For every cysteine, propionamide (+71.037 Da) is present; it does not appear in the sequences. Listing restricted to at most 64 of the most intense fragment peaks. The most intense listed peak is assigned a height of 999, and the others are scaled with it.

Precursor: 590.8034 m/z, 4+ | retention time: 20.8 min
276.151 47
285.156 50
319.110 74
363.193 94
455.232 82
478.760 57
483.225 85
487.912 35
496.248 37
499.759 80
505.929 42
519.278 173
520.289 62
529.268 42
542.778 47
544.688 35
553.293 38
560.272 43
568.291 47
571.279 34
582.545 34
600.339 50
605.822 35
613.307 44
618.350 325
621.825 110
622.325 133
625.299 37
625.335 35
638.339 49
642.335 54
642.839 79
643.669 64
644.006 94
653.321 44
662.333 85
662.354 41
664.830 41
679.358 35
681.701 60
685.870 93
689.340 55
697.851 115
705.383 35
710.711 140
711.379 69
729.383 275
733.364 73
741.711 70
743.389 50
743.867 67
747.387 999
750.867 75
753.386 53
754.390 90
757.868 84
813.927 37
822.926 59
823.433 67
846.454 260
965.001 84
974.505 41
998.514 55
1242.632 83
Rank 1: CGSLGNIHHKPGGGQVEVK[Formyl]SEK (prob. 80%); or CGSLGNIHHKPGGGQVEVKS[Formyl]EK (prob. 5%)
The site of the modification is ambiguous.
Peak annotations, assuming the first: 747.387 y6, 618.350 y5, 729.383 y21+++, 846.454 y7, 519.278 y4, 622.325 y12++ isotope, 621.825 y12++, 363.193 y3, 644.006 y18+++ isotope, 685.870 y13++, 754.390 y14++, 757.868 b15++, 965.001 y18++, 1242.632 y12, 319.110 b3, 823.433 y15++ isotope, 643.669 y18+++, 822.926 y15++, 478.760 y8-H2O++, 285.156 internal LGN, 600.339 y5-H2O, 276.151 y2, 613.307 y12-NH3++, 974.505 y8, 496.248 internal PGGGQV, 813.927 y15-H2O++

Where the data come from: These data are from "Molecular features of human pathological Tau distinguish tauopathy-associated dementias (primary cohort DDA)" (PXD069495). The sample originates from Homo sapiens. The protease here was trypsin. The instrument was timsTOF Pro.